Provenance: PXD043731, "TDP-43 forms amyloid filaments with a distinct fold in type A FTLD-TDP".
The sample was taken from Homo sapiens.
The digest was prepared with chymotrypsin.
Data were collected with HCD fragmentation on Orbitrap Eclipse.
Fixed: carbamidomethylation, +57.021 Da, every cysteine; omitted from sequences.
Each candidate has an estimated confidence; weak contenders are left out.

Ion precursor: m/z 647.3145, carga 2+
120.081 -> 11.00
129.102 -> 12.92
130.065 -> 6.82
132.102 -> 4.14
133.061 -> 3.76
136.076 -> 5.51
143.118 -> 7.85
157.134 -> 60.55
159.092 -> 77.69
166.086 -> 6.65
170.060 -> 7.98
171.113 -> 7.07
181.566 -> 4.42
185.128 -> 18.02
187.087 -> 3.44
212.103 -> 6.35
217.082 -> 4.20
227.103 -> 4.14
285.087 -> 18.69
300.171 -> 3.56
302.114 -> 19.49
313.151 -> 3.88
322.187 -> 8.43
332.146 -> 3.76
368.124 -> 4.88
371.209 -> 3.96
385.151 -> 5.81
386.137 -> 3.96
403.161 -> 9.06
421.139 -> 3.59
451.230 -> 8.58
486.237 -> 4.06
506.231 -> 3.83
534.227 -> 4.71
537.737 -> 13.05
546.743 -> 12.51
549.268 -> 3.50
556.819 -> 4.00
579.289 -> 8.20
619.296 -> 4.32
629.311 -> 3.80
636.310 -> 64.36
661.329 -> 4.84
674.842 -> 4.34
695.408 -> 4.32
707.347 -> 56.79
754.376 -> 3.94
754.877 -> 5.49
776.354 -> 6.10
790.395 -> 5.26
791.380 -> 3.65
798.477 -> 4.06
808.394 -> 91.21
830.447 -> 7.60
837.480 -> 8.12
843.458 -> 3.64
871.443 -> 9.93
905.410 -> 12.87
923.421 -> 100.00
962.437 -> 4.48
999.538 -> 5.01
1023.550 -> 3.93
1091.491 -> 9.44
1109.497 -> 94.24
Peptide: AIWDTAGQERF [99%]
Molecular formula: C58H84N16O18
Monoisotopic mass: 1292.6149 Da
Precursor error: -0.4 ppm
Backbone bonds with an ion: 9 of 10
Fragment assignments:
| m/z | ion |
|---|---|
| 120.081 | imm(F) |
| 157.134 | a2 |
| 159.092 | imm(W) |
| 166.086 | y1 |
| 185.128 | b2 |
| 217.082 | internal DT |
| 300.171 | internal IW |
| 302.114 | internal WD |
| 322.187 | y2 |
| 371.209 | b3 |
| 385.151 | internal WDT-H2O |
| 403.161 | internal WDT |
| 451.230 | y3 |
| 486.237 | b4 |
| 546.743 | y9-NH3++ |
| 579.289 | y4 |
| 636.310 | y5 |
| 707.347 | y6 |
| 808.394 | y7 |
| 905.410 | y8-H2O |
| 923.421 | y8 |
| 1091.491 | y9-H2O |
| 1109.497 | y9 |